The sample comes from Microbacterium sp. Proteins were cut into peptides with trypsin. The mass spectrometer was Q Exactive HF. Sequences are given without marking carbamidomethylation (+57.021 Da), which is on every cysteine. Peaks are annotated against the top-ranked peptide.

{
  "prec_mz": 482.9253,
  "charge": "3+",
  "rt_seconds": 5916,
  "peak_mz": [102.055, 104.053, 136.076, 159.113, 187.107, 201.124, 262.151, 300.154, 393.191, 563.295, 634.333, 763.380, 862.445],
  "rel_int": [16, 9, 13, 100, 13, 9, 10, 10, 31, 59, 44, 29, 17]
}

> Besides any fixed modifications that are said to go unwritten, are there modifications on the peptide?
The answer is no.

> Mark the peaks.
262.151: y2 +SR
393.191: y3 +M
563.295: y5 +GL
634.333: y6 +A
763.380: y7 +E
862.445: y8 +V
187.107: b2 +SV
159.113: a2
300.154: int. ADL
102.055: imm. E
104.053: imm. M

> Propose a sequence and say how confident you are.
SVADLVVEAGLMSR
Probability: 99%
Alternative assignments: none close

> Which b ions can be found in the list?
b2.

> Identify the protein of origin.
Aspartate ammonia-lyase (PWF71_09765, A0AAJ5V9R9, Microbacterium maritypicum), residues 440 to 453 (other genes whose proteins hold it: 1).

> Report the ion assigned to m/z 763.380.
You are looking at y7 at m/z 763.380, which corresponds to the last 7 residues (EAGLMSR), charge 1+.